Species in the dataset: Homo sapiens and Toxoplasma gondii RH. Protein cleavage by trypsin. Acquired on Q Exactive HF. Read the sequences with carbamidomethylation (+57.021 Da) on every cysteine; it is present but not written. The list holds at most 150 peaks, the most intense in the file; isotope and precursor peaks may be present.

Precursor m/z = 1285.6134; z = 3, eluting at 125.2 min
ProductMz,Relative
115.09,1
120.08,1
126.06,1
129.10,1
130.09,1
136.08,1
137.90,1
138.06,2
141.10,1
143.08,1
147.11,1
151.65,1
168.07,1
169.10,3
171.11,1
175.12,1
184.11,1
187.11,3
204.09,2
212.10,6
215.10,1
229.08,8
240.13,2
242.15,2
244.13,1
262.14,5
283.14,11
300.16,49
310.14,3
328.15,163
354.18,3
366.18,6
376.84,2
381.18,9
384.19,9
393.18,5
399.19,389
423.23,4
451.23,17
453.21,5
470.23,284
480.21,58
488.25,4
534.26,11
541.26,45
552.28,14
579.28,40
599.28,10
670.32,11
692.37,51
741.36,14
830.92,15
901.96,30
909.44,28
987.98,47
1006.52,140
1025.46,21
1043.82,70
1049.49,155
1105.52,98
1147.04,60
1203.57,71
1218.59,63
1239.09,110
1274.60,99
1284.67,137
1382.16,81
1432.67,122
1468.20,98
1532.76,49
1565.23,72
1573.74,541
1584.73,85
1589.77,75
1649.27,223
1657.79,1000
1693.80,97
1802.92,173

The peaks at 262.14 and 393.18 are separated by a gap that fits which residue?
Difference 131.04, in line with methionine (M) (residue mass 131.04).

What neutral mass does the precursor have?
3853.818 Da [(m/z − 1.00728) × 3].

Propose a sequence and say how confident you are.
- (+42.01)-ADVAAAPAPNATSQAANSTEGDAAAGSARPDNSILVSMDK (confidence 99%)

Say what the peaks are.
[(115.09, "AA-CO internal"), (129.10, "y1-H2O"), (130.09, "y1-NH3"), (141.10, "AP-CO internal"), (143.08, "AA internal"), (147.11, "y1"), (169.10, "AP internal"), (171.11, "VA internal"), (184.11, "PN-CO internal"), (187.11, "VS internal"), (212.10, "PN internal"), (215.10, "DV internal"), (229.08, "b2"), (240.13, "AAP internal"), (242.15, "VAA internal"), (244.13, "y2-H2O"), (262.14, "y2"), (283.14, "APN internal"), (300.16, "a3"), (310.14, "b3-H2O"), (328.15, "b3"), (354.18, "APNA internal"), (381.18, "b4-H2O"), (384.19, "PNAT internal"), (393.18, "y3"), (399.19, "b4"), (451.23, "PAPNA internal"), (470.23, "b5"), (480.21, "y4"), (541.26, "b6"), (552.28, "y10-H2O++"), (579.28, "y5"), (599.28, "PNATSQ internal"), (692.37, "y6"), (830.92, "y16++"), (901.96, "y18++"), (987.98, "y20++"), (1006.52, "y9"), (1203.57, "y24++"), (1239.09, "y25++"), (1274.60, "y26++"), (1382.16, "y28++"), (1432.67, "y29++"), (1468.20, "y30++"), (1532.76, "y14"), (1565.23, "y32-NH3++"), (1573.74, "y32++"), (1649.27, "y34-NH3++"), (1657.79, "y34++"), (1802.92, "y18")]

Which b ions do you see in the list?
b2, b3, b4, b5 and b6.